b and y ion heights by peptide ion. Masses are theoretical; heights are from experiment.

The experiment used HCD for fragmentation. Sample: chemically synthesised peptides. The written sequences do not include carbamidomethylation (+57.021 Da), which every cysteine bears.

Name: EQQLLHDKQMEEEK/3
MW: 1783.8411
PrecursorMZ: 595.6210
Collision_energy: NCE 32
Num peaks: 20
147.113 22 y1
258.108 11 b2
276.155 32 y2
386.167 2 b3
405.198 11 y3
461.221 8 y7 2+
518.734 12 y8 2+
534.241 15 y4
587.264 100 y9 2+
643.806 70 y10 2+
665.281 34 y5
700.348 61 y11 2+
764.377 39 y12 2+
793.340 18 y6
819.875 14 b13 2+
864.421 2 b7
921.435 17 y7
1036.462 27 y8
1173.521 12 y9
1286.604 2 y10

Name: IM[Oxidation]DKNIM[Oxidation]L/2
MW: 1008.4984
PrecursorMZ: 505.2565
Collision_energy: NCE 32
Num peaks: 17
132.102 27 y1
261.127 58 b2
279.137 68 y2
309.649 5 b5 2+
366.191 14 b6 2+
376.154 14 b3
392.221 12 y3
439.709 22 b7 2+
448.714 8 y7 2+
504.249 15 b4
506.264 8 y4
618.292 100 b5
634.359 16 y5
731.376 73 b6
749.386 70 y6
878.411 16 b7
896.422 78 y7

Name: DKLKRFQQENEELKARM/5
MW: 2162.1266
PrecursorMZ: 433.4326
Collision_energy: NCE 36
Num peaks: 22
150.058 43 y1
214.475 1 b5 3+
253.149 9 y4 2+
306.159 10 y2
309.691 33 y5 2+
321.208 4 b5 2+
348.870 1 b8 3+
357.213 8 b3
377.197 100 y3
394.742 4 b6 2+
429.898 1 b10 3+
438.734 16 y7 2+
458.772 20 b7 2+
495.755 31 y8 2+
505.292 64 y4
522.801 16 b8 2+
587.322 7 b9 2+
596.320 2 b14 3+
618.376 22 y5
708.865 3 b11 2+
747.418 9 y6
876.461 2 y7

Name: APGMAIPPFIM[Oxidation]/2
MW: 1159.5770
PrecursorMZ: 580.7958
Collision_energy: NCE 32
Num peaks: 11
166.053 100 y1
279.137 43 y2
357.159 32 b4
428.196 27 b5
523.258 8 y4
541.280 41 b6
620.311 68 y5
638.333 10 b7
735.386 8 b8
882.454 37 b9
995.538 8 b10

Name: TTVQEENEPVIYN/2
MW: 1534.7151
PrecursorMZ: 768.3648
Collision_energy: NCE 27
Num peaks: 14
133.061 31 y1
203.103 2 b2
296.124 100 y2
302.171 2 b3
409.208 12 y3
430.230 5 b4
559.272 5 b5
605.329 16 y5
688.315 7 b6
802.358 5 b7
931.400 49 b8
1028.453 2 b9
1127.521 36 b10
1240.606 16 b11

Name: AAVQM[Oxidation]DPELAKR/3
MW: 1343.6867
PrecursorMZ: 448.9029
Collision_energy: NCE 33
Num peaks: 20
143.081 29 b2
175.119 29 y1
242.150 7 b3
244.171 5 y4 2+
303.214 9 y2
308.692 2 y5 2+
357.219 100 y6 2+
370.208 1 b4
374.251 26 y3
414.732 13 y7 2+
487.335 32 y4
488.250 21 y8 2+
552.279 16 y9 2+
601.814 8 y10 2+
616.378 16 y5
632.271 2 b6
637.332 2 y11 2+
713.430 84 y6
828.457 21 y7
975.493 10 y8